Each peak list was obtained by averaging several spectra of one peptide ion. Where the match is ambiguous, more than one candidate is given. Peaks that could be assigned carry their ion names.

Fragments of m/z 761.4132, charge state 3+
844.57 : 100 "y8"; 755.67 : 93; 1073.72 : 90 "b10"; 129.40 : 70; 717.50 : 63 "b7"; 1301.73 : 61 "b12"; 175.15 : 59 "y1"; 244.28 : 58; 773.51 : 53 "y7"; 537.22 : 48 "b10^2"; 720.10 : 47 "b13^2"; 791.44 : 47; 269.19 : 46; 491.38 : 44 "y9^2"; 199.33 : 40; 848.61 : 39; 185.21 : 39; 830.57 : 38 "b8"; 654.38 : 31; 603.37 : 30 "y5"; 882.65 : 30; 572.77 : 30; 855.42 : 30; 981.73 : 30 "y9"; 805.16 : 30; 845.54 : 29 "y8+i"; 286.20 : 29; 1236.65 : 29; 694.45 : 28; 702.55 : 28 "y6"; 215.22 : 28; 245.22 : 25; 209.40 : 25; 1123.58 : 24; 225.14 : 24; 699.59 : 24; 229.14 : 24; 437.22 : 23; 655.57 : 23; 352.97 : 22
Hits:
1) RGGLFSVLQDVEHAAVTVLDR (prob. 90%)
PTMs: none | Calculated monoisotopic mass: 2281.2179 Da | Bonds covered: 9 of 20 | Order not shown by the fragments: R1-V7, Q9-D10, V11-E12, T17-D20

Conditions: Species sampled: Zea mays. Tandem mass spectra were obtained by HCD. Fragments were measured at unit resolution, so match them within 0.5 m/z.